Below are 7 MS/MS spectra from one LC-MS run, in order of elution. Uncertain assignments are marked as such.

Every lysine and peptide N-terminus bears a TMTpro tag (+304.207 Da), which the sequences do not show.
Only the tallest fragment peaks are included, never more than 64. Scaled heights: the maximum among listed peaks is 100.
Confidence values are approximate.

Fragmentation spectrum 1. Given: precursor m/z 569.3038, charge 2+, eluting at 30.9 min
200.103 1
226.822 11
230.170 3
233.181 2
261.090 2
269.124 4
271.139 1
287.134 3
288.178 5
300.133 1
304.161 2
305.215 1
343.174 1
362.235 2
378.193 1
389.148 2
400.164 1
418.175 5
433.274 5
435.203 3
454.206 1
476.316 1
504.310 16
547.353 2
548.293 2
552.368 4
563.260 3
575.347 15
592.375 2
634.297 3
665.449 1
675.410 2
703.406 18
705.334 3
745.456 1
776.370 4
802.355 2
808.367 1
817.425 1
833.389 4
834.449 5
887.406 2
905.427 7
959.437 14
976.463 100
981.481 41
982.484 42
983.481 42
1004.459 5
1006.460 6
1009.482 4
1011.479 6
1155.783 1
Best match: GAAAQMER (confidence 99%)
Peaks accounted for: y2 = 304.16; y3 = 435.20; y4 = 563.26; y5 = 634.30; y6 = 705.33; y7 = 776.37; b1 = 362.24; b2 = 433.27; b3 = 504.31; b4 = 575.35; b5 = 703.41; b6 = 834.45; y2-NH3 = 287.13; y3-NH3 = 418.18; b6-NH3 = 817.43; a3 = 476.32; a4 = 547.35; a5 = 675.41; int(AAQ) = 271.14; int(QME) = 389.15; tag ion = 305.22

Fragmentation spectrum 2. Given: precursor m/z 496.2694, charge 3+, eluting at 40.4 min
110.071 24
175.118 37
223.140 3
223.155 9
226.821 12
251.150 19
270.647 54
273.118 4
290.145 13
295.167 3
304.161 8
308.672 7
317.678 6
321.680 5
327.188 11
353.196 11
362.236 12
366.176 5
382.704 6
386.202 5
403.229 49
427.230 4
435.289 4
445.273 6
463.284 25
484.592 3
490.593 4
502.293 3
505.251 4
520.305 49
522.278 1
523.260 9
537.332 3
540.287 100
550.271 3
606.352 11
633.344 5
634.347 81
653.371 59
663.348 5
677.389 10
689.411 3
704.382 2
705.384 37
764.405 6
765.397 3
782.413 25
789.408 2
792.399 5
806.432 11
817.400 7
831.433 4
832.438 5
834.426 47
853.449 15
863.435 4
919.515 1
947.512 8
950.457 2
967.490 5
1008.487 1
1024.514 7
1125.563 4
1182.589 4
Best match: GTGNAEIHLDR (confidence 99%)
Peaks accounted for: y1 = 175.12; y2 = 290.15; y3 = 403.23; y4 = 540.29; y4++ = 270.65; y5 = 653.37; y5++ = 327.19; y6 = 782.41; y7 = 853.45; y7++ = 427.23; y8 = 967.49; y9 = 1024.51; y10 = 1125.56; b1 = 362.24; b2 = 463.28; b3 = 520.31; b4 = 634.35; b5 = 705.38; b6 = 834.43; b7 = 947.51; y2-NH3 = 273.12; y3-NH3 = 386.20; y4-H2O = 522.28; y4-NH3 = 523.26; y6-H2O = 764.41; y6-H2O++ = 382.70; b2-H2O = 445.27; b3-H2O = 502.29; b6-NH3 = 817.40; a2 = 435.29; a4 = 606.35; a5 = 677.39; a6 = 806.43; a7 = 919.52; parent-NH3+++ = 490.59; int(IH-CO) = 223.16; int(IH) = 251.15; int(HLD) = 366.18; immonium H = 110.07

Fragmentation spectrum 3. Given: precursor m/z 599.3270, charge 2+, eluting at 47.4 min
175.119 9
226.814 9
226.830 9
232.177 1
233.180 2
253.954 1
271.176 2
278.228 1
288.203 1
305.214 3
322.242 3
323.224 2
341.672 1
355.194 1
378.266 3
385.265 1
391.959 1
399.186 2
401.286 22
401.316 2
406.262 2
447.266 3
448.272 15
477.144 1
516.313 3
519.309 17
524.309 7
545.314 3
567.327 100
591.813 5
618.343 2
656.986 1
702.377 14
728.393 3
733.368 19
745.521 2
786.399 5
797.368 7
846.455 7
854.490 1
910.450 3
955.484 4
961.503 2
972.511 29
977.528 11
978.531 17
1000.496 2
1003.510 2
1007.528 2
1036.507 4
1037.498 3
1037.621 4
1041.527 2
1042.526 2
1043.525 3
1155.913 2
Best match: TM(ox)EDILR (confidence 80%); or TM(ox)EDLLR (confidence 10%)
Peaks accounted for (top candidate): y1 = 175.12; y2 = 288.20; y3 = 401.29; y4 = 516.31; b1 = 406.26; b4 = 797.37; b5 = 910.45; y2-NH3 = 271.18; y6-CH4SO = 728.39; b3-CH4SO = 618.34; b4-CH4SO = 733.37; b5-CH4SO = 846.46; a1 = 378.27; parent-CH4SO++ = 567.33; tag ion = 305.21

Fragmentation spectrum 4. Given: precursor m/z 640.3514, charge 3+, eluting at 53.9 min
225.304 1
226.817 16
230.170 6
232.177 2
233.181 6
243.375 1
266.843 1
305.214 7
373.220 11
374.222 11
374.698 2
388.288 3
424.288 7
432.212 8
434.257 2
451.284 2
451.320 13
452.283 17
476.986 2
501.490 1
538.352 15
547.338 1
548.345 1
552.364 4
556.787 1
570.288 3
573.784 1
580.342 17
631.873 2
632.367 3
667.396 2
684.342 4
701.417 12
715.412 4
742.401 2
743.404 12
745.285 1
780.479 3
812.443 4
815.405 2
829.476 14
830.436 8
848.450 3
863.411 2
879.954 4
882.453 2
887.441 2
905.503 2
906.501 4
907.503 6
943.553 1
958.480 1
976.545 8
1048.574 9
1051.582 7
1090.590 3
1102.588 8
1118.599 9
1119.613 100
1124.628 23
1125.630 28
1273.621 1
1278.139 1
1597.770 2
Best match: RDGDDIYLDTK (confidence 90%)
Peaks accounted for: y1 = 451.32; y2 = 552.36; y3 = 667.40; y4 = 780.48; y5 = 943.55; b4++ = 374.70; b5 = 863.41; b5++ = 432.21; b7++ = 570.29; b9++ = 684.34; a2 = 548.35; tag ion = 305.21

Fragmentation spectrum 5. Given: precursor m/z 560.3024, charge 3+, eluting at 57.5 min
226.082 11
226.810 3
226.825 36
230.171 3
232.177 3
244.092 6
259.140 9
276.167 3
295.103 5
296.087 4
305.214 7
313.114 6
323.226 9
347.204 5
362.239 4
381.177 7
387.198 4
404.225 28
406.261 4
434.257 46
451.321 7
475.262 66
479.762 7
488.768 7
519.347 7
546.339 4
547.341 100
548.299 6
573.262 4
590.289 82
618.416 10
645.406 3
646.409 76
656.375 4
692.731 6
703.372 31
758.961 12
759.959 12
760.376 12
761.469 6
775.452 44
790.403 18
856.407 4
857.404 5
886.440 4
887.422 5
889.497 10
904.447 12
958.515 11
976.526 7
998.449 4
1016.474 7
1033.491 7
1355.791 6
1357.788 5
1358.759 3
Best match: ELVENSLDAGATR (confidence 60%); or ELVENSIDAGATR (confidence 35%)
Peaks accounted for (top candidate): y2 = 276.17; y3 = 347.20; y4 = 404.23; y5 = 475.26; y6 = 590.29; y7 = 703.37; y8 = 790.40; y9 = 904.45; y10 = 1033.49; b1 = 434.26; b2 = 547.34; b3 = 646.41; b4 = 775.45; b5 = 889.50; b6 = 976.53; y2-NH3 = 259.14; y4-NH3 = 387.20; y6-NH3 = 573.26; y9-H2O = 886.44; y9-NH3 = 887.42; b6-H2O = 958.52; a1 = 406.26; a2 = 519.35; a3 = 618.42; int(EN-H2O) = 226.08; int(EN) = 244.09; tag ion = 305.21

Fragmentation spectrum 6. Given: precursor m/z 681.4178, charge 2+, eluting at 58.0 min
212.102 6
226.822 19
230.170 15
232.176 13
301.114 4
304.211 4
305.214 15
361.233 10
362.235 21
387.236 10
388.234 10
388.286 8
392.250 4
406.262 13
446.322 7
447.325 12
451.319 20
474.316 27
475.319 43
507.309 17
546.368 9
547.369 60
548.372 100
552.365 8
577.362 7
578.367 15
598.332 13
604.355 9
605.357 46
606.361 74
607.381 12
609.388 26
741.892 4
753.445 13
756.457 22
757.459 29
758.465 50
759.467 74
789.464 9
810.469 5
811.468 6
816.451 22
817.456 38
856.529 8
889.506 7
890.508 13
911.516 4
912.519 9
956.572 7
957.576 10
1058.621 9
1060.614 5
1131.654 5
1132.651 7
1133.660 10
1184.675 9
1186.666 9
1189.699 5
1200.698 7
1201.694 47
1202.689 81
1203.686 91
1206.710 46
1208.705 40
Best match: TTVFGTK (confidence 90%)
Peaks accounted for: y1 = 451.32; y2 = 552.37; y3 = 609.39; y4 = 756.46; y6 = 956.57; b1 = 406.26; b2 = 507.31; b4 = 753.45; b5 = 810.47; b6 = 911.52; tag ion = 305.21

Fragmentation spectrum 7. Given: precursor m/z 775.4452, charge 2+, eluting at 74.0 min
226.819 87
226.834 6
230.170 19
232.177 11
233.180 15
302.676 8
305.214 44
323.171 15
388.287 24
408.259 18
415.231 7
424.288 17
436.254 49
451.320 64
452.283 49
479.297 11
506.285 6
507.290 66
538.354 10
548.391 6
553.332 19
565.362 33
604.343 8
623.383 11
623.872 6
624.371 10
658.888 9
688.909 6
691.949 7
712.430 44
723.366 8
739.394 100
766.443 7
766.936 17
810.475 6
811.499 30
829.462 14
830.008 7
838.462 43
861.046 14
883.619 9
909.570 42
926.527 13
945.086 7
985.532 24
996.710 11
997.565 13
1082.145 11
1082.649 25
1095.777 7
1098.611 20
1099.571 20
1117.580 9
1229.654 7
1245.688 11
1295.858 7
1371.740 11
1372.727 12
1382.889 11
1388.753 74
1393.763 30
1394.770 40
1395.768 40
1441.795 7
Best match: FTADVFNK (confidence 99%)
Peaks accounted for: y1 = 451.32; y2 = 565.36; y3 = 712.43; y4 = 811.50; y5 = 926.53; y6 = 997.57; y7 = 1098.61; b1 = 452.28; b2 = 553.33; b3 = 624.37; b4 = 739.39; b5 = 838.46; b6 = 985.53; b7 = 1099.57; a1 = 424.29; parent-H2O++ = 766.44; parent-NH3++ = 766.94; tag ion = 305.21
Another precursor seems to contribute: MAPPQISAEVLKK/3 at m/z 775.48, with b2 = 507.29; b3 = 604.34; b5 = 829.46; y2 = 883.62; y3 = 996.71; y4 = 1095.78; b9 = 1229.65; y6 = 1295.86; y7 = 1382.89; b11 = 1441.80

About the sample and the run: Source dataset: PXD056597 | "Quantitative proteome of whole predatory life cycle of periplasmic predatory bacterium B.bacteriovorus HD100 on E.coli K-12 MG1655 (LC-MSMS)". The biological material was derived from Bdellovibrio bacteriovorus HD100. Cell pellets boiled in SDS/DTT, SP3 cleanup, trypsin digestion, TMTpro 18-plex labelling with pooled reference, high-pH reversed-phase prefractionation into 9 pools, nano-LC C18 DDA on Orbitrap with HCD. Conditions of this sample: strain: HD100 and K-12 MG1655; material: cell pellet; genotype: wild type; medium: Ca/HEPES buffer. Proteins were proteolysed with trypsin. Analysis was carried out on Orbitrap Fusion Lumos.